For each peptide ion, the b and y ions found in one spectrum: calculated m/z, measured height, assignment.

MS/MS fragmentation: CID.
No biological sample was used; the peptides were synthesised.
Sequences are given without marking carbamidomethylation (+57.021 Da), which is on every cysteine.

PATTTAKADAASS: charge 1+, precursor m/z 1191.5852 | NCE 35
```
472.240;2 "b5"
543.277;6 "b6"
649.315;11 "y7"
671.372;14 "b7"
720.352;6 "y8"
742.409;26 "b8"
821.400;5 "y9"
857.436;40 "b9"
922.448;4 "y10"
928.473;50 "b10"
999.511;100 "b11"
1023.495;7 "y11"
1086.543;64 "b12"
1094.532;2 "y12"
```

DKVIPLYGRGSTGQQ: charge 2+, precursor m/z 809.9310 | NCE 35
```
244.129;2 "b2"
343.198;5 "b3"
456.282;25 "b4"
550.317;1 "b10(2+)"
582.294;4 "y11(2+)"
638.836;5 "y12(2+)"
666.419;2 "b6"
688.370;1 "y13(2+)"
736.896;18 "b14(2+)"
752.418;18 "y14(2+)"
790.380;10 "y8"
829.482;3 "b7"
953.444;6 "y9"
1042.604;2 "b9"
1066.528;2 "y10"
1163.580;100 "y11"
1186.658;2 "b11"
1276.664;12 "y12"
1287.706;1 "b12"
1375.733;4 "y13"
1472.786;1 "b14"
```

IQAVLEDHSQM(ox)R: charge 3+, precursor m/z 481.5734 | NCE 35
```
225.610;6 "y3(2+)"
242.150;18 "b2"
313.187;5 "b3"
337.656;1 "y5(2+)"
395.169;5 "y6(2+)"
412.255;1 "b4"
459.690;2 "y7(2+)"
516.232;7 "y8(2+)"
537.245;1 "y4"
565.767;10 "y9(2+)"
601.285;100 "y10(2+)"
665.314;18 "y11(2+)"
```

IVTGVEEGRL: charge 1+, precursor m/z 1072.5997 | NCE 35
```
345.224;5 "y3"
474.267;8 "y4"
599.340;1 "b6"
702.378;1 "y6"
728.383;2 "b7"
759.400;3 "y7"
860.447;3 "y8"
941.505;19 "b9"
959.516;100 "y9"
```

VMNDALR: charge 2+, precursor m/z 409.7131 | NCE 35
```
175.119;2 "y1"
231.116;22 "b2"
288.203;3 "y2"
345.159;3 "b3"
359.240;4 "y3"
360.179;3 "y6(2+)"
460.186;2 "b4"
474.267;7 "y4"
588.310;100 "y5"
644.307;1 "b6"
719.350;10 "y6"
```

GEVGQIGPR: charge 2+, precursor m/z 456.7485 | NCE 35
```
175.119;2 "y1"
187.071;26 "b2"
272.172;27 "y2"
285.672;4 "y5(2+)"
286.140;24 "b3"
329.193;80 "y3"
343.161;5 "b4"
363.716;100 "y7(2+)"
428.238;2 "y8(2+)"
442.277;31 "y4"
471.220;10 "b5"
570.336;11 "y5"
584.304;47 "b6"
627.357;82 "y6"
641.325;17 "b7"
726.426;44 "y7"
738.378;1 "b8"
```

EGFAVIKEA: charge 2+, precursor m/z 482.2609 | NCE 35
```
187.071;2 "b2"
219.098;5 "y2"
315.695;10 "y6(2+)"
334.140;6 "b3"
347.193;43 "y3"
373.216;2 "b7(2+)"
389.229;5 "y7(2+)"
405.177;5 "b4"
437.737;12 "b8(2+)"
460.277;100 "y4"
504.245;11 "b5"
559.345;20 "y5"
617.329;9 "b6"
630.382;14 "y6"
745.424;7 "b7"
777.451;2 "y7"
874.467;4 "b8"
```

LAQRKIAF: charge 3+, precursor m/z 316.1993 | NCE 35
```
166.086;7 "y1"
185.128;9 "b2"
237.123;1 "y2"
299.195;2 "b5(2+)"
381.735;57 "y6(2+)"
391.256;9 "b7(2+)"
417.253;100 "y7(2+)"
```

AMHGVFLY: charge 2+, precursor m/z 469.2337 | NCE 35
```
182.081;47 "y1"
295.165;13 "y2"
378.697;14 "b7(2+)"
442.234;10 "y3"
496.234;12 "b5"
643.302;18 "b6"
756.386;100 "b7"
```

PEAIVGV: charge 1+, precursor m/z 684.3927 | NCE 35
```
227.103;12 "b2"
274.176;2 "y3"
298.140;38 "b3"
387.260;3 "y4"
411.224;66 "b4"
458.297;4 "y5"
510.292;100 "b5"
567.314;35 "b6"
```

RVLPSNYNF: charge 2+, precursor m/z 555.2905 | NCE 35
```
166.086;7 "y1"
233.660;1 "b4(2+)"
256.177;3 "b2"
277.176;1 "b5(2+)"
280.129;17 "y2"
369.261;100 "b3"
415.730;9 "b7(2+)"
443.193;6 "y3"
466.314;3 "b4"
472.751;33 "b8(2+)"
644.267;3 "y5"
667.389;17 "b6"
741.320;68 "y6"
830.452;33 "b7"
854.404;3 "y7"
944.495;27 "b8"
```

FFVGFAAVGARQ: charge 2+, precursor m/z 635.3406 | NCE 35
```
295.144;25 "b2"
303.178;18 "y2"
374.215;25 "y3"
394.213;12 "b3"
410.227;2 "y8(2+)"
431.236;100 "y4"
451.234;9 "b4"
488.272;43 "y10(2+)"
530.305;50 "y5"
561.806;34 "y11(2+)"
562.306;70 "b11(2+)"
598.302;39 "b5"
601.342;58 "y6"
669.340;31 "b6"
672.379;63 "y7"
740.377;39 "b7"
819.447;22 "y8"
839.445;73 "b8"
876.469;66 "y9"
896.466;20 "b9"
967.504;24 "b10"
975.537;45 "y10"
1122.605;4 "y11"
1123.605;65 "b11"
```